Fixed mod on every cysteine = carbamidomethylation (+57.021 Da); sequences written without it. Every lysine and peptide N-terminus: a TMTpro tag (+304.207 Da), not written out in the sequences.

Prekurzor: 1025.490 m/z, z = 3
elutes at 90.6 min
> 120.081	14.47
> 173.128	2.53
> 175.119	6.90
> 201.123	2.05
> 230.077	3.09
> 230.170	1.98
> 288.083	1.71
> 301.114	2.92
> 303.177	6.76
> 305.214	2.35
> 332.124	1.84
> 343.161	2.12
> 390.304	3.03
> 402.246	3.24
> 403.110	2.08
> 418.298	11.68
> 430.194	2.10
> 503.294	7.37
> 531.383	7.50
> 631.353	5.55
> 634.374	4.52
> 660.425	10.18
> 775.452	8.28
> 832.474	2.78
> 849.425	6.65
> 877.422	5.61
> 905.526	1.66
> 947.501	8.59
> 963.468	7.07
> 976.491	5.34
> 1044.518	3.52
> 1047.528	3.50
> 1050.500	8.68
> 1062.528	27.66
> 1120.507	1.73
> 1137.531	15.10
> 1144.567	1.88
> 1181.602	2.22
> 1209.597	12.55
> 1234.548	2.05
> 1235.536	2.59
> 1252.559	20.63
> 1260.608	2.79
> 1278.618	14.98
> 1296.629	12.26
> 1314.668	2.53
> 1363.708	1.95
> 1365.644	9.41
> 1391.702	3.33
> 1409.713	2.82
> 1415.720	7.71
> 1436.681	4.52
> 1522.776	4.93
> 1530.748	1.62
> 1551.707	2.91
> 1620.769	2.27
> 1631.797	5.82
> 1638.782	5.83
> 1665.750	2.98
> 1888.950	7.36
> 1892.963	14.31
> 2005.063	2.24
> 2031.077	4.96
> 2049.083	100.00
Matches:
1. LLEDGDDFSLNDALDSSNSMQTVQR, 99%
Molecular formula: C121[13C]7H205N33[15N]2O50S | Calculated monoisotopic mass: 3073.4471 Da | Share of listed intensity explained: 61% | Species: Rattus norvegicus | Residues whose order the peaks leave open: S19-M20
Matched peaks: b_7 1062.528, y_11 1252.559, y_10 1137.531, b_9-H2O 1278.618, imm F 120.081, b_8 1209.597, b_9 1296.629, b_1 418.298, b_3 660.425, y_12 1365.644, y_9 1050.500, b_6 947.501, b_4 775.452, b_2 531.383, y_4 503.294, y_8 963.468, y_1 175.119, y_2 303.177, y_7 849.425, b_12 1638.782, y_5 631.353, y_13 1436.681, b_7-H2O 1044.518, b_10-H2O 1391.702, y_3 402.246, int. ND 230.077, a_1 390.304, y_15 1665.750, int. NDA 301.114, y_14 1551.707, b_10 1409.713, b_5 832.474, y_11-NH3 1235.536, int. SL-CO 173.128, cleaved tag 305.214, b_12-H2O 1620.769, a_8 1181.602, int. LND 343.161, int. SLND 430.194, int. DGDD 403.110, y_11-H2O 1234.548, int. SL 201.123, y_10-NH3 1120.507, int. DGD 288.083

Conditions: Source species: Rattus norvegicus. Sample details: material: hippocampus; time: young adult (8 weeks old at start); tmt mix: ethanol gavage and water gavage rats; fraction: 13. The peptides come from proteins digested with trypsin. Instrument: Q Exactive HF.